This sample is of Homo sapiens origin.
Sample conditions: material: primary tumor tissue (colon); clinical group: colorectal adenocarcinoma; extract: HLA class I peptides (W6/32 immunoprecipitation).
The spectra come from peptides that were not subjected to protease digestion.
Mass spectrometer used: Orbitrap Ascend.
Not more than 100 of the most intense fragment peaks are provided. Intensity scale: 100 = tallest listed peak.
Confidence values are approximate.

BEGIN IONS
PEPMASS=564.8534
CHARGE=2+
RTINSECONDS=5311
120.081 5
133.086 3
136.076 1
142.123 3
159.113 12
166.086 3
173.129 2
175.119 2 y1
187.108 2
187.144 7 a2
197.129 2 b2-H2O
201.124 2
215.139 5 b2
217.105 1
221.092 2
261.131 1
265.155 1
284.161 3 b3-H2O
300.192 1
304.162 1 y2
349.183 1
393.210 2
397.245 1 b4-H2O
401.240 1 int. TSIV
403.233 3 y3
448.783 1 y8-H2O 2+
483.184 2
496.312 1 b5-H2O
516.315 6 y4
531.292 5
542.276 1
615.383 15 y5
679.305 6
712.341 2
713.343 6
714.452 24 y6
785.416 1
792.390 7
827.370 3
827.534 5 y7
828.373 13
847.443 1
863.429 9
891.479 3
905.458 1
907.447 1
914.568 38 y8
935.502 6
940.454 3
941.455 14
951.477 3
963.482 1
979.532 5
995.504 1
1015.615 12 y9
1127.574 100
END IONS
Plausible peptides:
- ITSIVVLVER | 0.99
Calculated mass: 1127.6914 Da
Share of listed intensity explained: 35%
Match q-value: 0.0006
Protein match: Proteolipid protein 2 (PLP2, Q04941)
Location: 97-106
Taxon: Homo sapiens
Observed mass: 1127.692 Da
Order not fixed by the main ion series: none
Further peaks fit a co-eluting peptide: SVIDGRFEGF, charge 2, m/z 563.78; its peaks: 166.086 y1; 187.108 b2; 300.192 b3; 712.341 y6; 827.370 y7; 940.454 y8